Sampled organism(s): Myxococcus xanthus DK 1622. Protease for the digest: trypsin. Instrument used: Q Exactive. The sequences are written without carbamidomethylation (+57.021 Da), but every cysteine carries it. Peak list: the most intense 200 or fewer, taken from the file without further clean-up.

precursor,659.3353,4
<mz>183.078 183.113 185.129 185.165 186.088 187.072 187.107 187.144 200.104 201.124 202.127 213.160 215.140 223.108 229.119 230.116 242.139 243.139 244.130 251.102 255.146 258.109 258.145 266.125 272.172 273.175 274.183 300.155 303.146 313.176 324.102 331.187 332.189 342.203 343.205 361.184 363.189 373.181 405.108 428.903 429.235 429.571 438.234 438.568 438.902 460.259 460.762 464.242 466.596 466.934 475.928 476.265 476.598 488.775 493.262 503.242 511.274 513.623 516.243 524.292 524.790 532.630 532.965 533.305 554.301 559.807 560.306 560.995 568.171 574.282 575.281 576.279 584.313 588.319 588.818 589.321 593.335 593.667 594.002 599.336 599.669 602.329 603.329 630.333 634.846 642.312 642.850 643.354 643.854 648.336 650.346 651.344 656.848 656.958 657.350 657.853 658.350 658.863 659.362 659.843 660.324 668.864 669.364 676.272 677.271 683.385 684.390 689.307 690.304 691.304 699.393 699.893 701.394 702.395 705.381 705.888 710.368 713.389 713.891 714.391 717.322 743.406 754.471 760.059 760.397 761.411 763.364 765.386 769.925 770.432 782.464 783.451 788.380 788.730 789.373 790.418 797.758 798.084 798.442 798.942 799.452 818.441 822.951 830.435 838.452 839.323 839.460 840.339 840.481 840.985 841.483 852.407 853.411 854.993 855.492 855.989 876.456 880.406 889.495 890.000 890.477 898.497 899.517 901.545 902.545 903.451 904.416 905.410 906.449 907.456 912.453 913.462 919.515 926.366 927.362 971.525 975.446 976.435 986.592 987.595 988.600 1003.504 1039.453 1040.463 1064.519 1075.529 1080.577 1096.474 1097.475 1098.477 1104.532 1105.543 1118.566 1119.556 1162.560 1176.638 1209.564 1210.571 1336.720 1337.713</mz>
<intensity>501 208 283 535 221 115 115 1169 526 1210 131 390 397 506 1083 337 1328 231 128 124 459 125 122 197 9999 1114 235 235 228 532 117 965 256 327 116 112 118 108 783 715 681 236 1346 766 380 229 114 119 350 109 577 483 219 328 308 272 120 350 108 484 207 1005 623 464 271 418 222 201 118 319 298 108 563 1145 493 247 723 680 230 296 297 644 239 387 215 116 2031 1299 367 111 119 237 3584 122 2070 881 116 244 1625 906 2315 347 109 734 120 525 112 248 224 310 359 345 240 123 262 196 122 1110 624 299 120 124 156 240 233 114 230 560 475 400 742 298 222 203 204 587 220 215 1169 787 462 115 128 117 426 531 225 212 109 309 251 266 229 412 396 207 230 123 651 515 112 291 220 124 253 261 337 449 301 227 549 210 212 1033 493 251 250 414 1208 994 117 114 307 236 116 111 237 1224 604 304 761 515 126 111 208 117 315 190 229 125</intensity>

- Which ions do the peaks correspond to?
  y2	272.172
b12++	656.848
b12++ isotope	657.350
b12+++	438.234
y9	1096.474
internal LS	201.124
b15++	798.442
b11++	588.319
y2 isotope	273.175
b13++	713.389
internal VE	229.119
y7	926.366
b15+++	532.630
b12++ 2nd isotope	657.853
b15++ isotope	798.942
internal CED	405.108
b12+++ isotope	438.568
y5	676.272
b17-H2O++	889.495
b13++ isotope	713.891
b15+++ isotope	532.965
y9 isotope	1097.475
b13+++	475.928
b5	584.313
internal AQ	200.104
b6	683.385
b17-H2O++ isotope	890.000
internal SY-CO	223.108
b11++ isotope	588.818
y7 isotope	927.362
b9++	524.292
b13+++ isotope	476.265
b14++	769.925
y2-NH3	255.146
b10++	559.807
b14++ isotope	770.432
b12+++ 2nd isotope	438.902
b14+++	513.623
y10	1209.564
y8	1039.453
y9 2nd isotope	1098.477
b13++ 2nd isotope	714.391
b17+++ isotope	599.669
b17+++	599.336
b17++	898.497
b18-NH3++	971.525
b11++ 2nd isotope	589.321
y8 isotope	1040.463
b8++	460.259
b10++ isotope	560.306
b13+++ 2nd isotope	476.598
b8	919.515
internal LS-H2O	183.113
b9++ isotope	524.790
internal HQ	266.125
y10 isotope	1210.571
internal LS isotope	202.127
internal SY	251.102
internal GLS	258.145
y5 isotope	677.271
internal YCED	568.171
internal YC	324.102
b12++ 3rd isotope	658.350
b14-NH3++	761.411
b8++ isotope	460.762
b6 isotope	684.390
b12-NH3++	648.336
y4	516.243

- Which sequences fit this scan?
  RAQVEVVHQAGHLLGLSYCEDPR (confident, 99%)

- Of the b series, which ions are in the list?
  b5, b6, b8, b9, b10, b11, b12, b13, b14, b15 and b17.

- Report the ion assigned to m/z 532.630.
  m/z 532.630 is labelled b15+++, which refers to the first 15 residues (RAQVEVVHQAGHLLG), charge 3+.